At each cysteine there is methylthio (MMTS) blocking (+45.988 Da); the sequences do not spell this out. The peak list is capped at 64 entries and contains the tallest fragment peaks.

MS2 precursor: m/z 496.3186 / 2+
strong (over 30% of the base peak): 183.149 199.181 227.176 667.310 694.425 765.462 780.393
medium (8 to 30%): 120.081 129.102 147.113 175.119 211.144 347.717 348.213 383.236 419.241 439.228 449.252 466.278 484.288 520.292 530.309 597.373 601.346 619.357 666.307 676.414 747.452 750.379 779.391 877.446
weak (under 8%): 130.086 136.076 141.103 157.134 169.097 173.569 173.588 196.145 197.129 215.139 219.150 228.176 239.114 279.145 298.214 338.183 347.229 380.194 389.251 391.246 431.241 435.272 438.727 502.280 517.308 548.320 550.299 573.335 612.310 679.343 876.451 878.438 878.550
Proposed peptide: LIAPIHTVK [very strong, 99%]
Mods: none
Elemental formula: C47H82N12O11
Precursor error: +0.0 ppm
Bond coverage: 7 of 8
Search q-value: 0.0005
Precursor neutral mass: 990.623 Da
Specificity: one end was not made by the enzyme
Order not fixed by the main ion series: T7-V8
Labelled peaks:
147.113,y1
347.229,y3
484.288,y4
597.373,y5
694.425,y6
347.717,y6^2
765.462,y7
383.236,y7^2
878.550,y8
227.176,b2
298.214,b3
129.102,y1-H2O
130.086,y1-NH3
466.278,y4-H2O
676.414,y6-H2O
747.452,y7-H2O
199.181,a2
141.103,internal AP-CO
169.097,internal AP
183.149,internal PI-CO
211.144,internal PI
239.114,internal HT
338.183,internal HTV
419.241,internal APIH
449.252,internal PIHT
548.320,internal PIHTV

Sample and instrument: The material is from Mus musculus. The sample: material: lacrimal gland; strain: NOR/LtJ (NOD-derived); health: Sjögren's disease model (dry eye); time: 38 weeks of age; extract: urea lysate, S-Trap tryptic digest. The digestion used trypsin. Spectra from Orbitrap Fusion ETD, fragmentation method HCD.